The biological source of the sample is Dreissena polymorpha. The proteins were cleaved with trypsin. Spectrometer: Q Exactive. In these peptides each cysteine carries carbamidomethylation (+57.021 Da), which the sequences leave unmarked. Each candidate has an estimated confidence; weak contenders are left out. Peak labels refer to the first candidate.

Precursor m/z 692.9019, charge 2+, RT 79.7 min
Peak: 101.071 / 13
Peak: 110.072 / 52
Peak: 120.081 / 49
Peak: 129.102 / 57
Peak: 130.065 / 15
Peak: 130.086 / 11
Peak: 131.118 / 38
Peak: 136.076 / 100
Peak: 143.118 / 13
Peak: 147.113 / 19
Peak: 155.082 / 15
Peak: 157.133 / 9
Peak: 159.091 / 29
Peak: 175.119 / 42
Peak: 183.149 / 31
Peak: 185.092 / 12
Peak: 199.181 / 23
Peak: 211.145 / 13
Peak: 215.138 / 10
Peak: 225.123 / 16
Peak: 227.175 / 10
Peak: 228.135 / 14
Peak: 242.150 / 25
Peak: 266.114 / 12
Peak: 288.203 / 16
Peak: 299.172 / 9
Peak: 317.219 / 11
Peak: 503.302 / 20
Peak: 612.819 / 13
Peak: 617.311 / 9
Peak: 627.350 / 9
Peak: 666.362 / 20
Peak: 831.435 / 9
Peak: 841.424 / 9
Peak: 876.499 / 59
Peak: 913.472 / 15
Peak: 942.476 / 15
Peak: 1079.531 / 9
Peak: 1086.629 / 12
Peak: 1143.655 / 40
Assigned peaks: y1 +K (147.113), y3 +GL (317.219), y4 +W (503.302), y5 +Y (666.362), y7 +PI (876.499), y9 +PL (1086.629), y10 +G (1143.655), b2 +IQ (242.150), b3 +G (299.172), y1-H2O (129.102), y1-NH3 (130.086), b2-NH3 (225.123), int GP (155.082), int PL-CO (183.149), int PL (211.145), int PIYWG (617.311), Imm-Q (101.071), Imm-Y (136.076), Imm-W (159.091)
Candidate sequences:
#1 IQGPLPIYWGLK | very strong
PTMs: none
Chemical formula: C69H105N15O15
Error: -1.6 ppm
Share of listed intensity explained: 57%
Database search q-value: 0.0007
Protein match: Uncharacterized protein (DPMN_032401, A0A9D4M446)
Measured neutral mass: 1383.789 Da
Order not shown by the fragments: I1-Q2, P4-L5, P6-I7, G10-L11